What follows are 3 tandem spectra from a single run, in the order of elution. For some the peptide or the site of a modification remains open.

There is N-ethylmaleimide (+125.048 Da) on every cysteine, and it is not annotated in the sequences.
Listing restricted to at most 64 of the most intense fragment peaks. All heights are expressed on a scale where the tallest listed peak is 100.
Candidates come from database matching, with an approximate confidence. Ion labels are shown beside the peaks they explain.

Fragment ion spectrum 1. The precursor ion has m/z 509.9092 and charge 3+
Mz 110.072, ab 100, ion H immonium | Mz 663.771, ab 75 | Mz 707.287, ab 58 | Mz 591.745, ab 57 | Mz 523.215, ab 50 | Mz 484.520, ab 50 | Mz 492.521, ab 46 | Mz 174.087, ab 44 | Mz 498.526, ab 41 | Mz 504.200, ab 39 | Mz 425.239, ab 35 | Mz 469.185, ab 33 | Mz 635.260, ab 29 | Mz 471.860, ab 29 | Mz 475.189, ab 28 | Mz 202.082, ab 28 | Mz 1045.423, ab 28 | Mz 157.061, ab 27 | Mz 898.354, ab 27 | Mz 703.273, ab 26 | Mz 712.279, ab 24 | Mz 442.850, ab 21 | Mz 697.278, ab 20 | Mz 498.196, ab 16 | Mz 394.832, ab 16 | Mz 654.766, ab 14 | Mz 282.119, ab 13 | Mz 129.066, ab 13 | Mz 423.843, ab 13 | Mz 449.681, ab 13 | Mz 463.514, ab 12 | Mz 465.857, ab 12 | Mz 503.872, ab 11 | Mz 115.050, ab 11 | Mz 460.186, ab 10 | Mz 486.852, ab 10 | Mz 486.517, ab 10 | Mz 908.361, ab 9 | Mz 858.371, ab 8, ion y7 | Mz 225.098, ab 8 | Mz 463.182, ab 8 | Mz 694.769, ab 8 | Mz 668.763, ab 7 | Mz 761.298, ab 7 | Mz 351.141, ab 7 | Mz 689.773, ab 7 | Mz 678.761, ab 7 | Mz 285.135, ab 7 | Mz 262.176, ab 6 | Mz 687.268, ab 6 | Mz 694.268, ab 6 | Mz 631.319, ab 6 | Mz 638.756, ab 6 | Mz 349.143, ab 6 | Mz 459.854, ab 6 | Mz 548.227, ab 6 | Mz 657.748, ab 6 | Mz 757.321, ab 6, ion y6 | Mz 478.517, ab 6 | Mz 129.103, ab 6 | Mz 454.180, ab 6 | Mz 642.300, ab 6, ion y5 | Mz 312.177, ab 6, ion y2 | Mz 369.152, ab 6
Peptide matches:
#1 NEK[GG]AITDNSEHR: low

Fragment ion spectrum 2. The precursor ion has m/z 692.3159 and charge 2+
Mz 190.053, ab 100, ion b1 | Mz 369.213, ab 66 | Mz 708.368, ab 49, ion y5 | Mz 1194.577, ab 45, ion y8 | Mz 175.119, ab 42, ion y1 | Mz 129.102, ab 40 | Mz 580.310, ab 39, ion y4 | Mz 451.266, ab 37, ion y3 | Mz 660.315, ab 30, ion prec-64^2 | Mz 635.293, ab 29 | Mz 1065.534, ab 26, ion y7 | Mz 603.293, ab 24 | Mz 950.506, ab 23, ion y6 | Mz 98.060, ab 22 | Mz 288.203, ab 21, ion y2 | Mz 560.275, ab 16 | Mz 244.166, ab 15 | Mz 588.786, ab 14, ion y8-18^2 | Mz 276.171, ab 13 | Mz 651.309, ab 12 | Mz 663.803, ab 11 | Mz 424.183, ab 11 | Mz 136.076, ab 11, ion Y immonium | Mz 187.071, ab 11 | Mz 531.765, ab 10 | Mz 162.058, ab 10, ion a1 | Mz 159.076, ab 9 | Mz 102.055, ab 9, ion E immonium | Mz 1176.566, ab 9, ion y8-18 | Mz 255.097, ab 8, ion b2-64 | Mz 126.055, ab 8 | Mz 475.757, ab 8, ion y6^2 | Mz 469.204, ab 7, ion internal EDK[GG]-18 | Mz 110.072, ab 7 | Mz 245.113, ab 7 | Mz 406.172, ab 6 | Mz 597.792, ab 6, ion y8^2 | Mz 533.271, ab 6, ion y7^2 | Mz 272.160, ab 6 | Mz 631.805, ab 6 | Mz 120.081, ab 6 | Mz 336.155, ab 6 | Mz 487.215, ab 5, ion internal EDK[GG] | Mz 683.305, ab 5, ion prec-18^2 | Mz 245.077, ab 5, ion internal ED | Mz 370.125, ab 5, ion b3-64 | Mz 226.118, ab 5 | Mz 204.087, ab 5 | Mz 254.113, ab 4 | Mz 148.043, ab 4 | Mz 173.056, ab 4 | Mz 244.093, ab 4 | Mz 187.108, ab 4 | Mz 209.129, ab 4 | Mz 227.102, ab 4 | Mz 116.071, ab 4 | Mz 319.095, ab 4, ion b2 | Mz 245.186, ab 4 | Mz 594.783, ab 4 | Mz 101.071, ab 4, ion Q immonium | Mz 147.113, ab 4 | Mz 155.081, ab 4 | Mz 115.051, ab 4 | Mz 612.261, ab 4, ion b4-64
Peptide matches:
#1 [Acetyl]-M[Oxidation]EDK[GG]QEYLR: very high
PTMs: acetylation on the N-terminus, oxidation on M1 and a diglycine remnant of ubiquitin on K4; Elemental formula: C57H90N16O22S; Precursor mass error: +2.6 ppm; Source protein: Nematode cuticle collagen N-terminal domain-containing protein (col-42, Q8I4C0); Taxon: Caenorhabditis elegans

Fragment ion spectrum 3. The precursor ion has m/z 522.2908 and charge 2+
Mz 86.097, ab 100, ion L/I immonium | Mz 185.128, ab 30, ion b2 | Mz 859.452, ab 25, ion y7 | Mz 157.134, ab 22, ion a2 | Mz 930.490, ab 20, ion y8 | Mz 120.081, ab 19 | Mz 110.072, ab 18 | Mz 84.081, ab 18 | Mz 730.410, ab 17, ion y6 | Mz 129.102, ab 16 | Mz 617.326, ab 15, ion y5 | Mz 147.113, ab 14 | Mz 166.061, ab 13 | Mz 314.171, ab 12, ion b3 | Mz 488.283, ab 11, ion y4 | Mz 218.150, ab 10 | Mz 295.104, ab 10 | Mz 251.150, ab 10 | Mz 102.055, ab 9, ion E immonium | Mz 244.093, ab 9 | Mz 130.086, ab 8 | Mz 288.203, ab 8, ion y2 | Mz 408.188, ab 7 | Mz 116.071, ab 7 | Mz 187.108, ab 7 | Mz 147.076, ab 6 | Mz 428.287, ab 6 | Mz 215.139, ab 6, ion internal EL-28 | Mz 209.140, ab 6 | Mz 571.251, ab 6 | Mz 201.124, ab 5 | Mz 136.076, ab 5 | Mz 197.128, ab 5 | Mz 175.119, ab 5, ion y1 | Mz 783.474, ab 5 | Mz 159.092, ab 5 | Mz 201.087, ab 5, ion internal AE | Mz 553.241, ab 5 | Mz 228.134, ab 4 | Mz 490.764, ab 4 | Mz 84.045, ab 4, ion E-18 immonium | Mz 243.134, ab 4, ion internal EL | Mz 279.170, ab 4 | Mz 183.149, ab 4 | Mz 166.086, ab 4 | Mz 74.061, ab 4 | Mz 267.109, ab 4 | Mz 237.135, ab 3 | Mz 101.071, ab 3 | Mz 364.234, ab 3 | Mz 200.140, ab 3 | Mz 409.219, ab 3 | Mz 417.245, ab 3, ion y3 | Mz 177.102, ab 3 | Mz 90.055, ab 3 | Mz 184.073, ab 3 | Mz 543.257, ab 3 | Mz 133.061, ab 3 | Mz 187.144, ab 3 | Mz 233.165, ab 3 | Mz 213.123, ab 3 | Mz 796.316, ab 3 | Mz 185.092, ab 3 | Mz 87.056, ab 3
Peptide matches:
#1 IAELEAELR: very high
PTMs: none; Elemental formula: C45H78N12O16; Precursor mass error: +1.1 ppm; Source protein: Rootletin-like coiled-coil domain-containing protein (lfi-1, A0A5E4LWV7); Taxon: Caenorhabditis elegans

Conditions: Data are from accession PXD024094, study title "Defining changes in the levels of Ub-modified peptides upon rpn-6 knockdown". In terms of species, the sample is from Caenorhabditis elegans. Worms lysed in urea, trypsin digested, diGly (K-ε-GG) antibody enrichment of Ub-peptides, C18 StageTip cleanup, label-free LC-MS/MS on Q Exactive Plus. Recorded for this sample: material: whole worms; genotype: wild type; time: day 5 of adulthood; extract: diGly (K-ε-GG) peptide enrichment; treatment: vector RNAi (control). Digestion of the proteins employed trypsin. Fragmentation used: HCD.